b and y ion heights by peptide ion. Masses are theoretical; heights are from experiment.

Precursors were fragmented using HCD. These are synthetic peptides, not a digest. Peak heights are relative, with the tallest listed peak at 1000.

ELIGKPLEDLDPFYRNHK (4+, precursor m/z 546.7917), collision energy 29
mz: 147.113, int: 200 [y(1)]
mz: 243.134, int: 222 [b(2)]
mz: 284.172, int: 156 [y(2)]
mz: 356.218, int: 44 [b(3)]
mz: 481.254, int: 1000 [y(7)++]
mz: 538.767, int: 156 [y(8)++]
mz: 548.611, int: 355 [y(13)+++]
mz: 554.316, int: 44 [y(4)]
mz: 591.309, int: 111 [y(14)+++]
mz: 595.309, int: 133 [y(9)++]
mz: 596.317, int: 44 [b(15)+++]
mz: 610.316, int: 467 [y(15)+++]
mz: 648.011, int: 378 [y(16)+++]
mz: 652.823, int: 267 [y(10)++]
mz: 685.706, int: 22 [y(17)+++]
mz: 717.344, int: 200 [y(11)++]
mz: 734.390, int: 89 [b(13)++]
mz: 773.886, int: 111 [y(12)++]
mz: 822.412, int: 978 [y(13)++]
mz: 961.500, int: 133 [y(7)]

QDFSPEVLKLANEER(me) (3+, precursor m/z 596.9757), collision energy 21
mz: 244.093, int: 100 [b(2)]
mz: 318.177, int: 40 [y(2)]
mz: 373.196, int: 10 [y(6)++]
mz: 391.161, int: 20 [b(3)]
mz: 437.243, int: 50 [y(7)++]
mz: 478.193, int: 20 [b(4)]
mz: 493.785, int: 90 [y(8)++]
mz: 543.319, int: 50 [y(9)++]
mz: 561.263, int: 90 [y(4)]
mz: 579.314, int: 20 [b(10)++]
mz: 607.841, int: 40 [y(10)++]
mz: 632.300, int: 60 [y(5)]
mz: 656.367, int: 1000 [y(11)++]
mz: 699.883, int: 240 [y(12)++]
mz: 745.384, int: 60 [y(6)]
mz: 773.417, int: 310 [y(13)++]
mz: 830.931, int: 80 [y(14)++]

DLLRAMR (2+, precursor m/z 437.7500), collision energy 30
mz: 175.119, int: 213 [y(1)]
mz: 229.118, int: 131 [b(2)]
mz: 306.159, int: 16 [y(2)]
mz: 323.694, int: 49 [y(5)++]
mz: 377.197, int: 131 [y(3)]
mz: 380.237, int: 1000 [y(6)++]
mz: 498.303, int: 33 [b(4)]
mz: 569.341, int: 33 [b(5)]
mz: 700.381, int: 82 [b(6)]

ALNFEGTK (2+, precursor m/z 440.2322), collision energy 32
mz: 147.113, int: 140 [y(1)]
mz: 185.128, int: 310 [b(2)]
mz: 248.160, int: 110 [y(2)]
mz: 299.171, int: 50 [b(3)]
mz: 305.182, int: 460 [y(3)]
mz: 404.714, int: 10 [y(7)++]
mz: 434.225, int: 260 [y(4)]
mz: 581.293, int: 350 [y(5)]
mz: 695.336, int: 1000 [y(6)]
mz: 808.420, int: 80 [y(7)]

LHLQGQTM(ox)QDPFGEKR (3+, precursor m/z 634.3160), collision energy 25
mz: 175.119, int: 60 [y(1)]
mz: 251.150, int: 660 [b(2)]
mz: 303.214, int: 100 [y(2)]
mz: 364.234, int: 230 [b(3)]
mz: 367.203, int: 760 [y(6)++]
mz: 389.714, int: 30 [b(7)++]
mz: 424.717, int: 40 [y(7)++]
mz: 463.232, int: 30 [b(8)++]
mz: 488.746, int: 20 [y(8)++]
mz: 489.278, int: 70 [y(4)]
mz: 492.293, int: 90 [b(4)]
mz: 527.261, int: 30 [b(9)++]
mz: 549.314, int: 20 [b(5)]
mz: 562.264, int: 40 [y(9)++]
mz: 584.774, int: 110 [b(10)++]
mz: 612.788, int: 50 [y(10)++]
mz: 636.346, int: 60 [y(5)]
mz: 676.817, int: 10 [y(11)++]
mz: 677.373, int: 100 [b(6)]
mz: 705.328, int: 180 [y(12)++]
mz: 733.399, int: 560 [y(6)]
mz: 769.357, int: 280 [y(13)++]
mz: 778.421, int: 60 [b(7)]
mz: 799.867, int: 20 [b(14)++]
mz: 825.899, int: 1000 [y(14)++]
mz: 848.426, int: 100 [y(7)]
mz: 894.428, int: 20 [y(15)++]
mz: 925.456, int: 50 [b(8)]
mz: 976.485, int: 70 [y(8)]
mz: 1053.515, int: 10 [b(9)]
mz: 1123.520, int: 20 [y(9)]
mz: 1168.542, int: 190 [b(10)]

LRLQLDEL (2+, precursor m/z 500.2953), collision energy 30
mz: 132.102, int: 510 [y(1)]
mz: 256.171, int: 70 [b(4)++]
mz: 261.145, int: 50 [y(2)]
mz: 270.192, int: 110 [b(2)]
mz: 312.713, int: 20 [b(5)++]
mz: 370.227, int: 80 [b(6)++]
mz: 376.171, int: 30 [y(3)]
mz: 383.277, int: 40 [b(3)]
mz: 434.748, int: 30 [b(7)++]
mz: 511.335, int: 520 [b(4)]
mz: 624.419, int: 380 [b(5)]
mz: 739.446, int: 1000 [b(6)]
mz: 868.489, int: 970 [b(7)]
mz: 886.499, int: 40 [y(7)]

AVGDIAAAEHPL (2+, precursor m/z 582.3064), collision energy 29
mz: 132.102, int: 10 [y(1)]
mz: 171.113, int: 810 [b(2)]
mz: 228.134, int: 140 [b(3)]
mz: 229.155, int: 230 [y(2)]
mz: 343.161, int: 600 [b(4)]
mz: 366.214, int: 270 [y(3)]
mz: 411.229, int: 90 [y(8)++]
mz: 456.245, int: 180 [b(5)]
mz: 495.256, int: 110 [y(4)]
mz: 527.282, int: 80 [b(6)]
mz: 546.788, int: 30 [y(11)++]
mz: 566.293, int: 290 [y(5)]
mz: 598.320, int: 40 [b(7)]
mz: 637.330, int: 550 [y(6)]
mz: 708.367, int: 1000 [y(7)]
mz: 798.399, int: 10 [b(9)]
mz: 821.452, int: 260 [y(8)]
mz: 935.458, int: 30 [b(10)]
mz: 936.479, int: 110 [y(9)]
mz: 993.500, int: 930 [y(10)]

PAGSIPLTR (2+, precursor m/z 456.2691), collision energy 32
mz: 169.097, int: 270 [b(2)]
mz: 175.119, int: 260 [y(1)]
mz: 226.119, int: 100 [b(3)]
mz: 276.167, int: 20 [y(2)]
mz: 313.151, int: 150 [b(4)]
mz: 389.251, int: 20 [y(3)]
mz: 426.235, int: 20 [b(5)]
mz: 486.303, int: 560 [y(4)]
mz: 599.388, int: 100 [y(5)]
mz: 686.420, int: 90 [y(6)]
mz: 743.441, int: 890 [y(7)]
mz: 814.478, int: 1000 [y(8)]

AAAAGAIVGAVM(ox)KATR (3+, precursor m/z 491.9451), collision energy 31
mz: 143.081, int: 1000 [b(2)]
mz: 175.119, int: 60 [y(1)]
mz: 214.119, int: 730 [b(3)]
mz: 276.167, int: 40 [y(2)]
mz: 285.156, int: 110 [b(4)]
mz: 311.671, int: 20 [y(5)++]
mz: 342.177, int: 100 [b(5)]
mz: 347.204, int: 90 [y(3)]
mz: 361.205, int: 30 [y(6)++]
mz: 396.723, int: 50 [y(7)++]
mz: 413.214, int: 50 [b(6)]
mz: 425.234, int: 370 [y(8)++]
mz: 474.768, int: 680 [y(9)++]
mz: 526.298, int: 10 [b(7)]
mz: 531.310, int: 400 [y(10)++]
mz: 566.829, int: 190 [y(11)++]
mz: 595.340, int: 830 [y(12)++]
mz: 622.334, int: 110 [y(5)]
mz: 630.858, int: 490 [y(13)++]
mz: 666.377, int: 450 [y(14)++]
mz: 701.895, int: 50 [y(15)++]
mz: 721.403, int: 100 [y(6)]
mz: 792.440, int: 80 [y(7)]
mz: 849.461, int: 570 [y(8)]
mz: 948.530, int: 320 [y(9)]
mz: 1061.614, int: 50 [y(10)]

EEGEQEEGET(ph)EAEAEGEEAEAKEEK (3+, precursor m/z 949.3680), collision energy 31
mz: 147.113, int: 120 [y(1)]
mz: 259.092, int: 340 [b(2)]
mz: 276.155, int: 190 [y(2)]
mz: 316.114, int: 240 [b(3)]
mz: 405.198, int: 250 [y(3)]
mz: 445.157, int: 100 [b(4)]
mz: 533.293, int: 290 [y(4)]
mz: 560.262, int: 280 [y(10)++]
mz: 573.215, int: 170 [b(5)]
mz: 604.330, int: 370 [y(5)]
mz: 624.783, int: 150 [y(11)++]
mz: 660.302, int: 210 [y(12)++]
mz: 702.258, int: 150 [b(6)]
mz: 724.823, int: 240 [y(13)++]
mz: 733.373, int: 320 [y(6)]
mz: 760.342, int: 350 [y(14)++]
mz: 804.410, int: 340 [y(7)]
mz: 824.863, int: 160 [y(15)++]
mz: 888.322, int: 110 [b(8)]
mz: 933.452, int: 470 [y(8)]
mz: 1008.402, int: 560 [y(18)++]
mz: 1062.495, int: 180 [y(9)]
mz: 1072.923, int: 230 [y(19)++]
mz: 1119.516, int: 1000 [y(10)]
mz: 1137.444, int: 240 [y(20)++]
mz: 1248.559, int: 570 [y(11)]
mz: 1294.506, int: 180 [y(23)++]
mz: 1319.596, int: 500 [y(12)]
mz: 1448.639, int: 280 [y(13)]
mz: 1519.676, int: 260 [y(14)]